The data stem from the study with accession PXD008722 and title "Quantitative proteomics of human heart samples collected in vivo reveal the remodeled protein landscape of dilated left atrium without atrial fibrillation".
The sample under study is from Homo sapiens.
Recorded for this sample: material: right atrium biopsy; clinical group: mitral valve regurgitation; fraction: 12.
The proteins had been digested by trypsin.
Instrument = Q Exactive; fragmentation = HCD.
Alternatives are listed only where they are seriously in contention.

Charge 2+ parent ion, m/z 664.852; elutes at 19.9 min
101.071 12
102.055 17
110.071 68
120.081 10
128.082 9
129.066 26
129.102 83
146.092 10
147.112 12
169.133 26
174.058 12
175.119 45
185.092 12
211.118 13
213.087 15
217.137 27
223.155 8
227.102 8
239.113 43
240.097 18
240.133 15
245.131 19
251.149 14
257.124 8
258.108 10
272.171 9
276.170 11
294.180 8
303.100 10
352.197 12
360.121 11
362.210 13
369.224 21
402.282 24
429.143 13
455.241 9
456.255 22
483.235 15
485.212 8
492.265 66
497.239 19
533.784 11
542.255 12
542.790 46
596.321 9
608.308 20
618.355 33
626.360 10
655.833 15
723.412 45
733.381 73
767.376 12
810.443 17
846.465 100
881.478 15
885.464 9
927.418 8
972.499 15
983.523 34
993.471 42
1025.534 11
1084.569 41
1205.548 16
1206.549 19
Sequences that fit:
- LMTHLDTDVKR | high
Modified residues: none
Intensity explained: 52%
Bonds covered: 8 of 10
Source protein: Chaperone Ric-8A (RIC8A, Q9NPQ8)
Organism: Homo sapiens
Measured neutral mass: 1327.689 Da
Stretches of unproven order: T7-D8, V9-K10
Assignments: 175.119 is y1; 402.282 is y3; 618.355 is y5; 733.381 is y6; 846.465 is y7; 983.523 is y8; 492.265 is y8²⁺; 1084.569 is y9; 542.790 is y9²⁺; 608.308 is y10²⁺; 245.131 is b2; 483.235 is b4; 596.321 is b5; 927.418 is b8; 533.784 is y9-H2O²⁺; 217.137 is a2; 455.241 is a4; 211.118 is TH-CO internal; 223.155 is HL-CO internal; 239.113 is TH internal; 251.149 is HL internal; 352.197 is THL internal; 110.071 is imm H